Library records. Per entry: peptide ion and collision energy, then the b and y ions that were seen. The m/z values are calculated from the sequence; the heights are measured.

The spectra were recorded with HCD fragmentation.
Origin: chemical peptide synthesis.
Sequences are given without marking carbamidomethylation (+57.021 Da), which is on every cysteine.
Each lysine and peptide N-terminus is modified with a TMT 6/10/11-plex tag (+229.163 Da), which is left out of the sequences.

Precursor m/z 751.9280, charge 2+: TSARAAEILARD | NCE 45
m/z 290.146 (15) "y2"
m/z 331.218 (28) "b1"
m/z 361.183 (14) "y3"
m/z 394.235 (9) "b6 2+"
m/z 418.250 (21) "b2"
m/z 458.756 (100) "b7 2+"
m/z 489.287 (18) "b3"
m/z 515.298 (46) "b8 2+"
m/z 571.840 (23) "b9 2+"
m/z 586.823 (6) "y11 2+"
m/z 587.351 (39) "y5"
m/z 607.359 (18) "b10 2+"
m/z 645.388 (10) "b4"
m/z 685.409 (15) "b11 2+"
m/z 716.394 (8) "y6"
m/z 787.431 (14) "y7"
m/z 858.468 (20) "y8"
m/z 916.505 (47) "b7"
m/z 1029.589 (15) "b8"
m/z 1213.710 (17) "b10"

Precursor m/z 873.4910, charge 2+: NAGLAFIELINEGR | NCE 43
m/z 175.119 (45) "y1"
m/z 232.140 (82) "y2"
m/z 344.213 (100) "b1"
m/z 361.183 (13) "y3"
m/z 415.250 (45) "b2"
m/z 472.272 (82) "b3"
m/z 475.226 (18) "y4"
m/z 585.356 (66) "b4"
m/z 588.310 (16) "y5"
m/z 656.393 (99) "b5"
m/z 701.394 (42) "y6"
m/z 803.461 (87) "b6"
m/z 830.437 (12) "y7"
m/z 916.545 (20) "b7"
m/z 943.521 (10) "y8"
m/z 1045.588 (33) "b8"
m/z 1090.589 (14) "y9"
m/z 1158.672 (6) "b9"
m/z 1161.626 (14) "y10"
m/z 1274.710 (4) "y11"
m/z 1331.732 (13) "y12"
m/z 1385.799 (1) "b11"
m/z 1402.769 (8) "y13"
m/z 1571.863 (3) "b13"

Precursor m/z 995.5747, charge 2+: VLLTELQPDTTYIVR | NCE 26
m/z 175.119 (22) "y1"
m/z 274.187 (5) "y2"
m/z 329.239 (59) "b1"
m/z 387.271 (3) "y3"
m/z 442.323 (46) "b2"
m/z 550.335 (3) "y4"
m/z 555.407 (65) "b3"
m/z 656.454 (25) "b4"
m/z 752.430 (67) "y6"
m/z 785.497 (47) "b5"
m/z 898.581 (48) "b6"
m/z 964.510 (100) "y8"
m/z 1026.640 (96) "b7"
m/z 1092.568 (35) "y9"
m/z 1205.652 (32) "y10"
m/z 1238.719 (37) "b9"
m/z 1334.695 (21) "y11"
m/z 1435.743 (39) "y12"
m/z 1548.827 (23) "y13"
m/z 1661.911 (23) "y14"
m/z 1816.031 (4) "b14"

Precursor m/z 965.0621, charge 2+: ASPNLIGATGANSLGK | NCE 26
m/z 388.239 (67) "b2"
m/z 712.419 (33) "b5"
m/z 825.503 (67) "b6"
m/z 1104.621 (100) "y10"
m/z 1541.885 (33) "y14"

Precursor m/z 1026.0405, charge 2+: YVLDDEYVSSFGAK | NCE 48
m/z 376.276 (22) "y1"
m/z 393.234 (100) "b1"
m/z 447.313 (7) "y2"
m/z 492.302 (34) "b2"
m/z 504.334 (10) "y3"
m/z 605.386 (7) "b3"
m/z 651.403 (4) "y4"
m/z 720.413 (12) "b4"
m/z 738.435 (4) "y5"
m/z 825.467 (3) "y6"
m/z 835.440 (19) "b5"
m/z 964.482 (8) "b6"
m/z 1127.546 (2) "b7"

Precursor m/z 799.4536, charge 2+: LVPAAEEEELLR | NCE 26
m/z 175.119 (12) "y1"
m/z 288.203 (1) "y2"
m/z 343.254 (42) "b1"
m/z 401.287 (7) "y3"
m/z 442.323 (100) "b2"
m/z 530.330 (9) "y4"
m/z 539.375 (1) "b3"
m/z 578.796 (2) "y10 2+"
m/z 610.413 (4) "b4"
m/z 628.330 (2) "y11 2+"
m/z 659.372 (7) "y5"
m/z 681.450 (4) "b5"
m/z 788.415 (6) "y6"
m/z 810.492 (7) "b6"
m/z 917.457 (2) "y7"
m/z 939.535 (6) "b7"
m/z 988.495 (3) "y8"
m/z 1059.532 (3) "y9"
m/z 1068.578 (7) "b8"
m/z 1156.584 (88) "y10"
m/z 1197.620 (7) "b9"
m/z 1255.653 (21) "y11"
m/z 1310.704 (3) "b10"
m/z 1423.788 (6) "b11"

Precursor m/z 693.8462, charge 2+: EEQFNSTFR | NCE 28
m/z 175.119 (100) "y1"
m/z 322.187 (16) "y2"
m/z 359.213 (61) "b1"
m/z 423.235 (8) "y3"
m/z 488.255 (51) "b2"
m/z 510.267 (11) "y4"
m/z 616.314 (35) "b3"
m/z 624.310 (11) "y5"
m/z 763.382 (19) "b4"
m/z 771.378 (11) "y6"
m/z 877.425 (19) "b5"
m/z 899.437 (23) "y7"
m/z 964.457 (13) "b6"
m/z 1028.480 (26) "y8"
m/z 1065.505 (19) "b7"
m/z 1212.573 (18) "b8"

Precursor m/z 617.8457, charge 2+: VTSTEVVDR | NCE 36
m/z 175.119 (100) "y1"
m/z 290.146 (5) "y2"
m/z 329.239 (28) "b1"
m/z 389.214 (4) "y3"
m/z 430.286 (11) "b2"
m/z 488.283 (18) "y4"
m/z 517.318 (10) "b3"
m/z 617.325 (7) "y5"
m/z 718.373 (7) "y6"
m/z 747.409 (80) "b5"
m/z 805.405 (11) "y7"
m/z 846.477 (42) "b6"
m/z 906.453 (43) "y8"
m/z 945.545 (11) "b7"
m/z 1060.572 (38) "b8"

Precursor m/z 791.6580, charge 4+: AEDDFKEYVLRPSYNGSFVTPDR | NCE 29
m/z 175.119 (23) "y1"
m/z 301.207 (5) "b1"
m/z 430.250 (5) "b2"
m/z 545.277 (18) "b3"
m/z 582.819 (14) "b6 2+"
m/z 647.340 (27) "b7 2+"
m/z 660.304 (41) "b4"
m/z 728.872 (27) "b8 2+"
m/z 748.368 (18) "y13 2+"
m/z 778.406 (55) "b9 2+"
m/z 804.910 (9) "y14 2+"
m/z 834.948 (64) "b10 2+"
m/z 835.443 (100) "y19 3+"
m/z 873.785 (9) "y20 3+"
m/z 935.976 (5) "y16 2+"
m/z 997.171 (9) "b22 3+"
m/z 1000.497 (5) "y17 2+"
m/z 1668.889 (5) "b10"